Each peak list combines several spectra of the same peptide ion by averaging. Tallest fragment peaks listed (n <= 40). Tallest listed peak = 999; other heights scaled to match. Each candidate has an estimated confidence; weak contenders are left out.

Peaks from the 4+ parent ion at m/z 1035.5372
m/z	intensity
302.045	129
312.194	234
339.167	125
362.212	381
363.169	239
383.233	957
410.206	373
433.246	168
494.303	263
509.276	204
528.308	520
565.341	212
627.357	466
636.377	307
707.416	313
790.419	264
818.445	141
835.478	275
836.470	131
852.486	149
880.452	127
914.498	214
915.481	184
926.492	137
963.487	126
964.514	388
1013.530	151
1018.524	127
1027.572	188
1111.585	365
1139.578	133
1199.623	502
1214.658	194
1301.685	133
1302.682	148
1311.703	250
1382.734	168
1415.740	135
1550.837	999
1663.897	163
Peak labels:
494.303 y4
565.341 y5
636.377 y6
707.416 y7
835.478 y8
964.514 y9
1111.585 y10
1311.703 y12
1382.734 y13
1550.837 y15
1663.897 y16
362.212 b3
433.246 b4
818.445 y8-NH3
363.169 int(YAQ)
836.470 y8 iso1
Assignment: VVYAQSALGAYSSMHNINADKAAILPAAISFEQAAASFLK - 90%
Matched intensity: 45% | Backbone bonds with an ion: 13 of 39 | Order not fixed by the main ion series: V1-Y3, Q5-I24, P26-A27, I29-S30, S37-K40

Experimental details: Taxon: Escherichia coli. Fragmentation mode: HCD.